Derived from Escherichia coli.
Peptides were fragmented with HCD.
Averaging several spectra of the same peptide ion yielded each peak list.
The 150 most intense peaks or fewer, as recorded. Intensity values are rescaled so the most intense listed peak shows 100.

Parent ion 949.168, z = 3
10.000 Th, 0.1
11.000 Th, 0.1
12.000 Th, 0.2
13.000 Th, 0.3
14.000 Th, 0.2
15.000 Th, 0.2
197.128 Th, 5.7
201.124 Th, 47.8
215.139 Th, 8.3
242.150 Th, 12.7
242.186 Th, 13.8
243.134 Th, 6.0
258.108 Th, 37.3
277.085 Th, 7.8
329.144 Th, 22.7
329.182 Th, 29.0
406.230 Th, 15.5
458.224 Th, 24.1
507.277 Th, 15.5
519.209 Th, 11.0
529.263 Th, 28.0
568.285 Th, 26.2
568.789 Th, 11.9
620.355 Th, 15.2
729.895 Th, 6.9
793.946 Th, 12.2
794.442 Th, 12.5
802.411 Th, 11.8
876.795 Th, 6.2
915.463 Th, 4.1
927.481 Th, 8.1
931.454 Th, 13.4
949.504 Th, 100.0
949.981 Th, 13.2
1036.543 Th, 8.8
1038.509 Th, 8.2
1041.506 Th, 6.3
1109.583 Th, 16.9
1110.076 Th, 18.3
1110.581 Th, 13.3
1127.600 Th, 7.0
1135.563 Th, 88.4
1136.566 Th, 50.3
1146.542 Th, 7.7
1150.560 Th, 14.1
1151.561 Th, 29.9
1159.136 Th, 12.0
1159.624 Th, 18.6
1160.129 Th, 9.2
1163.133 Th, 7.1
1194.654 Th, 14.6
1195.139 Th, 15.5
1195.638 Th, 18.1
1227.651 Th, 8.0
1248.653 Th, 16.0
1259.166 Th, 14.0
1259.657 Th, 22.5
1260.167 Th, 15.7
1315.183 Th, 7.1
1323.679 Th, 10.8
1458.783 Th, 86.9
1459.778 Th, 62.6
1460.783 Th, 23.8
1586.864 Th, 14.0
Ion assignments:
406.230: y4
507.277: y5
620.355: y6
1038.509: y9
1135.563: y10
568.285: y10 2+
1248.653: y11
1458.783: y13
729.895: y13 2+
1586.864: y14
793.946: y14 2+
1109.583: y19 2+
1159.136: y20 2+
1194.654: y21 2+
1259.166: y22 2+
201.124: b2
329.182: b3
458.224: b4
529.263: b5
1146.542: b10
197.128: int(LT-H2O)
215.139: int(LT)
242.150: int(LQ)
242.186: int(IK)
243.134: int(EI)
258.108: int(QE)
277.085: int(M[Oxidation]E)
329.144: int(QEA)
519.209: int(M[Oxidation]EEI)
568.789: y10 2+ 13C
794.442: y14 2+ 13C
1110.076: y19 2+ 13C
1110.581: y19 2+ 13C2
1136.566: y10 13C
1159.624: y20 2+ 13C
1160.129: y20 2+ 13C2
1195.139: y21 2+ 13C
1195.638: y21 2+ 13C2
1259.657: y22 2+ 13C
1260.167: y22 2+ 13C2
1459.778: y13 13C
1460.783: y13 13C2
Candidate: SLQEAVM[Oxidation]EEIIKPILPAEW[Dioxidation]LTSATK (prob. 0.99)
Modified residues: oxidation on M7 and dioxidation on W19
Elemental formula: C127H209N29O42S
Intensity explained: 78%
Bond coverage: 14 of 24
From protein: S-adenosylmethionine synthase (metK, P0A817)
Order not fixed by the main ion series: S1-L2, M7-I10, P13-I14, A17-W19, S22-K25